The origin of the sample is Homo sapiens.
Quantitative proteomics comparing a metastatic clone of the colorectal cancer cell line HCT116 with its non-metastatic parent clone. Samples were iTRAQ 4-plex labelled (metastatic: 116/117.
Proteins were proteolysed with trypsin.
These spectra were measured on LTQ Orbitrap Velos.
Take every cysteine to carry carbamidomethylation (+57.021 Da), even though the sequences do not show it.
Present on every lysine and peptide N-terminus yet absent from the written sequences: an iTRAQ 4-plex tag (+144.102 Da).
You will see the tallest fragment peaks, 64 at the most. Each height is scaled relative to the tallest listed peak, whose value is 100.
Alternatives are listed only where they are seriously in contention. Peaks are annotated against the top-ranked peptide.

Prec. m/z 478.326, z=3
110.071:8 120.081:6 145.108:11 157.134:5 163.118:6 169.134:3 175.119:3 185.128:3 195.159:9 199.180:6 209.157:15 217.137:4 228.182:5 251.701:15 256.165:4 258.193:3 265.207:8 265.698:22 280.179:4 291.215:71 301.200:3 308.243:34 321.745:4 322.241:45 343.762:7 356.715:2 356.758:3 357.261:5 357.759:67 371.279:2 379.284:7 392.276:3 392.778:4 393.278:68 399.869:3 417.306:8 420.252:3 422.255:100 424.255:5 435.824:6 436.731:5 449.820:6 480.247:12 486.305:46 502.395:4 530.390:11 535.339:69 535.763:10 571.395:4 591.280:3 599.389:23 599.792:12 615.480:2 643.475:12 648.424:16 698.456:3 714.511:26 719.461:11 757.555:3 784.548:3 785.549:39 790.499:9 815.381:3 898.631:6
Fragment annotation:
- y1 +K, 291.215
- y2 +M, 422.255
- y3 +I, 535.339
- y4 +I, 648.424
- y5 +A, 719.461
- y6 +A, 790.499
- b1 +K, 417.306
- b1^2+, 209.157
- b2 +I, 530.390
- b2^2+, 265.698
- b3 +L, 643.475
- b3^2+, 322.241
- b4 +A, 714.511
- b4^2+, 357.759
- b5 +A, 785.549
- b5^2+, 393.278
- b6 +I, 898.631
- b6^2+, 449.820
- a2, 502.395
- a3, 615.480
- a5, 757.555
- LA-CO internal, 157.134
- LA internal, 185.128
- LAA internal, 256.165
- whole tag, 145.108
Interpretation: KILAAIIMK (0.99)
Modified residues: only the fixed ones; Elemental formula: C59[13C]9H125N14[15N]3O13S; Calculated monoisotopic mass: 1431.9576 Da; Intensity explained: 68%; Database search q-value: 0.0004; Source protein: Double-stranded RNA-specific adenosine deaminase (ADAR, P55265); Residues: 867-875; Taxon: Homo sapiens; Order taken from the database: none